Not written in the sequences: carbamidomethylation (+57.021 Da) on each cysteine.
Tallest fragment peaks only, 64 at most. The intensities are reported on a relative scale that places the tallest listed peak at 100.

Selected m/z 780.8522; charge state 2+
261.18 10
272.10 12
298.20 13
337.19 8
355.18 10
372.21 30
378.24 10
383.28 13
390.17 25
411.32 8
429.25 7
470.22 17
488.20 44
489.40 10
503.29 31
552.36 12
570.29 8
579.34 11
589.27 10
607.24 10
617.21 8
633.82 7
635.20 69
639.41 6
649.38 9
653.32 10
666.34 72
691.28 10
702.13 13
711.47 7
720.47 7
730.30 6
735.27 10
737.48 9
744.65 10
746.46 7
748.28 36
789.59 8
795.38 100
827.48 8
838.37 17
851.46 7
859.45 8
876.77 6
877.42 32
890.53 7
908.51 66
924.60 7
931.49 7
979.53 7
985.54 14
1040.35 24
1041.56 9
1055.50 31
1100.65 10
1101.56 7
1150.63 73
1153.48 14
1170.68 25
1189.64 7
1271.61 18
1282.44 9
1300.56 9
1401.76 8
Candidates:
#1 ECTDFIEYIENK: 0.99
PTMs: only the fixed ones
Theoretical neutral mass: 1559.6814 Da
Stretches of unproven order: E1-C2, N11-K12
Explained peaks:
- 261.18: y2
- 390.17: y3
- 503.29: y4
- 666.34: y5
- 795.38: y6
- 908.51: y7
- 1055.50: y8
- 1170.68: y9
- 1271.61: y10
- 653.32: b5
- 1300.56: b10
- 372.21: y3-H2O
- 649.38: y5-NH3
- 890.53: y7-H2O
- 272.10: b2-H2O
- 488.20: b4-H2O
- 635.20: b5-H2O
- 748.28: b6-H2O
- 877.42: b7-H2O
- 1040.35: b8-H2O
- 1153.48: b9-H2O
- 1282.44: b10-H2O
- 489.40: b4-H2O 13C

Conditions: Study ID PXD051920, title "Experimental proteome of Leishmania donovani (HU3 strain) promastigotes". The material is from Leishmania donovani. Sample conditions: strain: HU3; material: promastigote cells; time: mid-logarithmic growth phase; medium: RPMI with 10% fetal bovine serum and hemin. Proteins were digested with trypsin. The experiment used LTQ Orbitrap Velos as its mass spectrometer. Fragment m/z values are accurate only to about 0.5.